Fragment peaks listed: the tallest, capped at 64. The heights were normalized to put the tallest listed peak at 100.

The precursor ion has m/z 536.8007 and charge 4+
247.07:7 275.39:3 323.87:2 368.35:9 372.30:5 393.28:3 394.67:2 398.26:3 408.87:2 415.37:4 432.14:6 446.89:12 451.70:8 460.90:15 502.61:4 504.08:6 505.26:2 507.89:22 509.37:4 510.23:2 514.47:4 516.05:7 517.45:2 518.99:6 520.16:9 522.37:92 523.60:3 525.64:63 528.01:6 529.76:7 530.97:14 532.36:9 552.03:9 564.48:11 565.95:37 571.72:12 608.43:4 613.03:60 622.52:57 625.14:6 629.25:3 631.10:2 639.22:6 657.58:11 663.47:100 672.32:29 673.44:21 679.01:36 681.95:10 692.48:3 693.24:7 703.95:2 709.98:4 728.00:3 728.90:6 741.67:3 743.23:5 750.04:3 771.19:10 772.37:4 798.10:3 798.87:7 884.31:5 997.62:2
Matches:
1) [+229.1629]-YRPNC[+57.0215]PIILVTRC[+57.0215]PR (0.99)
Mods: a TMT 6/10/11-plex tag on the N-terminus, carbamidomethylation on C5 and carbamidomethylation on C13
Source protein: Pyruvate kinase 1 (CDC19, P00549)
Residues: 414-428
Organism: Saccharomyces cerevisiae
Annotation:
- b1, 393.28
- y3, 432.14
- b5++, 460.90
- y8++, 507.89
- y9++, 564.48
- b7++, 565.95
- b12+++, 571.72
- y10++, 613.03
- b8++, 622.52
- b14+++, 657.58
- y5-NH3, 672.32
- b9++, 679.01
- y12++, 750.04

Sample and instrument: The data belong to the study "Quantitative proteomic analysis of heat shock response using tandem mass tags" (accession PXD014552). The origin of the sample is Saccharomyces cerevisiae. Fragment tolerance: 0.5 m/z.